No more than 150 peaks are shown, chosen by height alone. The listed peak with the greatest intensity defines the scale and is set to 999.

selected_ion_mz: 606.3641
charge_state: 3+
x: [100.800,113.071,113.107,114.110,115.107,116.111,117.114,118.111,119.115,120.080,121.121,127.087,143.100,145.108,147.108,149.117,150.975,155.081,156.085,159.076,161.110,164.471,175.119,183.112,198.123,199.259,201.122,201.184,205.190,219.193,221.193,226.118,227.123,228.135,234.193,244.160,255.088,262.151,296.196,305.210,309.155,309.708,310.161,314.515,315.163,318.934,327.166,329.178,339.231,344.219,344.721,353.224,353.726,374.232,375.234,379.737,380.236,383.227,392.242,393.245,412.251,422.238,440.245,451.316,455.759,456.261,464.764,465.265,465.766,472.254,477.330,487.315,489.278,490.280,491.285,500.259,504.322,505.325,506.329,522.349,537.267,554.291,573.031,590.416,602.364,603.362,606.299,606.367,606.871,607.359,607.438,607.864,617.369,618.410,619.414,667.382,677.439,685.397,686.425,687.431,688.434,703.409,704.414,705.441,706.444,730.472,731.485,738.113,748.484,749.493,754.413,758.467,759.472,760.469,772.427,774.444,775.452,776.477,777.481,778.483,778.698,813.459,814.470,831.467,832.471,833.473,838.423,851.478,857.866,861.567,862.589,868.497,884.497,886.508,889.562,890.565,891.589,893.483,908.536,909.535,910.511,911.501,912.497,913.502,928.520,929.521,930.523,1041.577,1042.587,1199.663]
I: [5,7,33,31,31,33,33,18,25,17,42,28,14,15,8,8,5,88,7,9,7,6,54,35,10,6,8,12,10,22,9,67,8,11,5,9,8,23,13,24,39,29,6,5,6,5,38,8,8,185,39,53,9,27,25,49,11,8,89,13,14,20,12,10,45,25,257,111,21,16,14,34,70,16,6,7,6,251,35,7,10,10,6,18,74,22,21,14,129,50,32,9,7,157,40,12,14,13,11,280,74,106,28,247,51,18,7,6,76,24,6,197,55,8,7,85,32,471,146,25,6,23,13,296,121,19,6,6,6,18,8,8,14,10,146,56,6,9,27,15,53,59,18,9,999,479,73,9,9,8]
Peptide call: [iTRAQ8plex]-SLLSAIPGATINLSR - 99%
PTMs: an iTRAQ 8-plex tag on the N-terminus
Molecular formula: C73[13C]7H141N22[15N]O24
Calculated mass: 1816.0725 Da
Mass error: -1.1 ppm
Protein match: Uncharacterized protein (PHATRDRAFT_49618, B7GB85)
Residues: 826-840
Order not fixed by the main ion series: N12-L13
Interpreted peaks: 113.11 [tag reporter], 114.11 [tag reporter], 115.11 [tag reporter], 116.11 [tag reporter], 117.11 [tag reporter], 118.11 [tag reporter], 119.12 [tag reporter], 121.12 [tag reporter], 127.09 [int. PG-CO], 155.08 [int. PG], 156.09 [int. PG isotope], 159.08 [int. SA], 175.12 [y(1)], 183.11 [int. LS-H2O], 201.12 [int. LS], 226.12 [int. PGA], 227.12 [int. PGA isotope], 228.14 [int. IN], 262.15 [y(2)], 305.21 [tag ion], 315.16 [int. NLS], 327.17 [int. PGAT], 392.24 [b(1)], 393.25 [b(1) isotope], 455.76 [y(9)-H2O++], 456.26 [y(9)-H2O++ isotope], 464.76 [y(9)++], 465.27 [y(9)++ isotope], 465.77 [y(9)++ 2nd isotope], 472.25 [y(4)-NH3], 477.33 [a(2)], 487.32 [b(2)-H2O], 489.28 [y(4)], 490.28 [y(4) isotope], 491.29 [y(4) 2nd isotope], 505.33 [b(2)], 506.33 [b(2) isotope], 554.29 [int. PGATIN], 590.42 [a(3)], 602.36 [y(5)], 603.36 [y(5) isotope], 606.37 [precursor+++], 618.41 [b(3)], 619.41 [b(3) isotope], 685.40 [y(6)-H2O], 687.43 [b(4)-H2O], 688.43 [b(4)-H2O isotope], 703.41 [y(6)], 704.41 [y(6) isotope], 705.44 [b(4)], 706.44 [b(4) isotope], 748.48 [a(5)], 749.49 [a(5) isotope], 758.47 [b(5)-H2O], 759.47 [b(5)-H2O isotope], 760.47 [b(5)-H2O 2nd isotope], 774.44 [y(7)], 775.45 [y(7) isotope], 776.48 [b(5)], 777.48 [b(5) isotope], 778.48 [b(5) 2nd isotope], 813.46 [y(8)-H2O], 831.47 [y(8)], 832.47 [y(8) isotope], 833.47 [y(8) 2nd isotope], 861.57 [a(6)], 889.56 [b(6)], 890.57 [b(6) isotope], 910.51 [y(9)-H2O], 911.50 [y(9)-NH3], 912.50 [y(9)-NH3 isotope], 913.50 [y(9)-NH3 2nd isotope], 928.52 [y(9)], 929.52 [y(9) isotope], 930.52 [y(9) 2nd isotope], 1199.66 [y(12)]

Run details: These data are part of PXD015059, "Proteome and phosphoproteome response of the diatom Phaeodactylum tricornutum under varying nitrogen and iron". The sample is from Phaeodactylum tricornutum. Sample conditions: material: cells. Proteins were cut into peptides with trypsin. Data acquired on LTQ Orbitrap Velos.